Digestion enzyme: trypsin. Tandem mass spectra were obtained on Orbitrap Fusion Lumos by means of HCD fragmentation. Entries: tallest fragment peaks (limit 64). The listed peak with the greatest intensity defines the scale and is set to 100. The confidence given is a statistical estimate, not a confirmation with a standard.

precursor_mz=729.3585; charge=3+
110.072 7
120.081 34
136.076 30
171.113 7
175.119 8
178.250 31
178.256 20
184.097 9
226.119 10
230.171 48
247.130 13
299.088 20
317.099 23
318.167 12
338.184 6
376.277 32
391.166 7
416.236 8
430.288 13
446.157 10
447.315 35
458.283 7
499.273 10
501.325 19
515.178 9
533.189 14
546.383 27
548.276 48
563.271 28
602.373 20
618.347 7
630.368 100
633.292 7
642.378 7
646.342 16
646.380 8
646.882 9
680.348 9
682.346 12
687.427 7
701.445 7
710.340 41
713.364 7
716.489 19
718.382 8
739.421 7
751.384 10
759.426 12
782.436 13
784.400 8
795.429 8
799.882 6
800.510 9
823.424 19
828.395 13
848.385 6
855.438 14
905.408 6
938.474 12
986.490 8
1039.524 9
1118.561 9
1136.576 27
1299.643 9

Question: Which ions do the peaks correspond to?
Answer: 230.17 (intact tag); 710.34 (b4); 120.08 (Imm-F); 136.08 (Imm-Y); 563.27 (b3); 1136.58 (y10-CH4SO); 823.42 (b5); 646.34 (b4-CH4SO); 855.44 (y7); 682.35 (a4); 938.47 (y8-CH4SO); 759.43 (b5-CH4SO); 499.27 (b3-CH4SO); 1039.52 (y9-CH4SO); 1299.64 (y11-CH4SO); 784.40 (y6); 986.49 (b6); 795.43 (a5); 416.24 (b2); 175.12 (y1); 713.36 (y5); 391.17 (internal TM[+15.9949]AA); 338.18 (y2)

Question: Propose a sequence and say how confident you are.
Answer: [+229.1629]-GEM[+15.9949]FIYPTM[+15.9949]AAEFVYR, probability 0.99

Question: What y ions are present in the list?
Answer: y1, y2, y5, y6 and y7.

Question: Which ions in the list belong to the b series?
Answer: b2, b3, b4, b5 and b6.

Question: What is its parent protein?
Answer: Stage 0 sporulation protein A homolog (Dhaf_1194, B8G137), residues 124 to 139.

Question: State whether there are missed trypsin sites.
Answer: None were missed.